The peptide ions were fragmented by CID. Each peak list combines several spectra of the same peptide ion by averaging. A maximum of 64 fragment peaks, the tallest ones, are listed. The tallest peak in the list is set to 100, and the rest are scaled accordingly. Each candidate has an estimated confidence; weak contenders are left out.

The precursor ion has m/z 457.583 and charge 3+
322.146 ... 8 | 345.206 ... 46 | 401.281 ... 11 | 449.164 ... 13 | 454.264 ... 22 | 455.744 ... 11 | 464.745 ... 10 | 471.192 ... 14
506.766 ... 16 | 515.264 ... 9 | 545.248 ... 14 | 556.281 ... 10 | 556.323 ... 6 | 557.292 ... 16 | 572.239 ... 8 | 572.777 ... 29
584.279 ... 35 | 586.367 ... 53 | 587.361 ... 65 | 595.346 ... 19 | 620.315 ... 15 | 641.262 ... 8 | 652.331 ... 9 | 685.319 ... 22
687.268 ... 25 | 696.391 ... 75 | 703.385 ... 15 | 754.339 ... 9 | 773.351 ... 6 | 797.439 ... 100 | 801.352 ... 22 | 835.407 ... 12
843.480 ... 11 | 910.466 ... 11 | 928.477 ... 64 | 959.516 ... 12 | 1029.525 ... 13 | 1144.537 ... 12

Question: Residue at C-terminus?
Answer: K = lysine.

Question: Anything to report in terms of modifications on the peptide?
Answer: No, there is none to report.

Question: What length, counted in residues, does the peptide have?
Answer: A total of 12 residues.

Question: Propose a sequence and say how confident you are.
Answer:
  LLDTMTTHLPTK, near certain, 99%

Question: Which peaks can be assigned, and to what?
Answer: 345.206 [y3], 595.346 [y5], 696.391 [y6], 797.439 [y7], 928.477 [y8], 464.745 [y8++], 1029.525 [y9], 515.264 [y9++], 1144.537 [y10], 572.777 [y10++], 910.466 [y8-H2O], 620.315 [y11-H2O++], 449.164 [DTMT internal], 471.192 [MTTH internal]

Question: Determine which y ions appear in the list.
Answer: y3, y5, y6, y7, y8, y9 and y10.

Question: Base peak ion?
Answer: The peak at m/z 797.439 comes from y7, that is, the last 7 residues (TTHLPTK), charge 1+.

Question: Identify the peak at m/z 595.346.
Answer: At m/z 595.346 the ion is y5, which denotes the last 5 residues (HLPTK), charge 1+.